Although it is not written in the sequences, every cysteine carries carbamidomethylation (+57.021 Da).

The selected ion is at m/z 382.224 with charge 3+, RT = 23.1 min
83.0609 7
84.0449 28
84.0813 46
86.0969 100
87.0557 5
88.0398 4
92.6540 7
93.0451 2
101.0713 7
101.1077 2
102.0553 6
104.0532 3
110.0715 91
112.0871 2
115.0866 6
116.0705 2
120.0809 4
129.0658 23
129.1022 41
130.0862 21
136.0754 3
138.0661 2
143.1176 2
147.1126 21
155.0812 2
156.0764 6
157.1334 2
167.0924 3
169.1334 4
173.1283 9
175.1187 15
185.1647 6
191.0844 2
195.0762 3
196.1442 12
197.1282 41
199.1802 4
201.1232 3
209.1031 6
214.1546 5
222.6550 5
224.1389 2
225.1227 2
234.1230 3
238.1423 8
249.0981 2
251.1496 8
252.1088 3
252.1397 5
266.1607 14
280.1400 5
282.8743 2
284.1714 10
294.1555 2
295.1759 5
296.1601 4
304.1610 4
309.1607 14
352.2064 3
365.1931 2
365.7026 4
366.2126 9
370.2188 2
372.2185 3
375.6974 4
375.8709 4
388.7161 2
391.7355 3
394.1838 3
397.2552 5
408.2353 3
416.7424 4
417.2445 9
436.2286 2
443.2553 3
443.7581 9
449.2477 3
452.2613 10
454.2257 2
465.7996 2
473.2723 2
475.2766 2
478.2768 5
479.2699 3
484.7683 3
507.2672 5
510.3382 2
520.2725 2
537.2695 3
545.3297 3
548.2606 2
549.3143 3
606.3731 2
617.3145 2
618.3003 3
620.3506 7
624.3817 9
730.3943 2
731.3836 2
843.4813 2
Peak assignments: 147.11 = y1; 284.17 = y2; 397.26 = y3; 510.34 = y4; 624.38 = y5; 416.74 = y7²⁺; 452.26 = y8²⁺; 129.10 = y1-H2O; 130.09 = y1-NH3; 266.16 = y2-H2O; 224.14 = b2-H2O; 225.12 = b2-NH3; 295.18 = b3-H2O; 296.16 = b3-NH3; 366.21 = b4-H2O; 252.14 = b5-H2O²⁺; 617.31 = b6-H2O; 618.30 = b6-NH3; 309.16 = b6-H2O²⁺; 730.39 = b7-H2O; 731.38 = b7-NH3; 365.70 = b7-H2O²⁺; 843.48 = b8-H2O; 101.07 = a1; 214.15 = a2; 209.10 = AH internal; 251.15 = LH internal; 252.11 = HN internal; 280.14 = AAH internal; 365.19 = HNI internal; 394.18 = AAHN internal; 436.23 = AHNI internal; 478.28 = HNIL internal; 84.04 = imm. Q-NH3; 84.08 = imm. K-NH3; 86.10 = imm. L/I; 87.06 = imm. N; 101.11 = imm. K; 110.07 = imm. H
Top hit: QIAAHNILHK
How sure: 99%
Explained intensity: 63%
Backbone bonds with an ion: 7 of 9
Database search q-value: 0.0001
From protein: Envoplakin a (evpla, A0A671YGU6)
Protein positions: 162-171
Species: Sparus aurata
Precursor neutral mass: 1143.650 Da
Stretches of unproven order: Q1-I2, A4-H5

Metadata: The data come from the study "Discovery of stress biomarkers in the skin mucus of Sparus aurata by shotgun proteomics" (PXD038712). Species sampled: Sparus aurata. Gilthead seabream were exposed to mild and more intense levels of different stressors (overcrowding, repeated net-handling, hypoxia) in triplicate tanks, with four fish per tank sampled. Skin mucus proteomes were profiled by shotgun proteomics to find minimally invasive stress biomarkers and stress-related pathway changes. Sample details: material: skin mucus; treatment: hypoxia. Cleavage enzyme: trypsin. Which instrument? Q Exactive.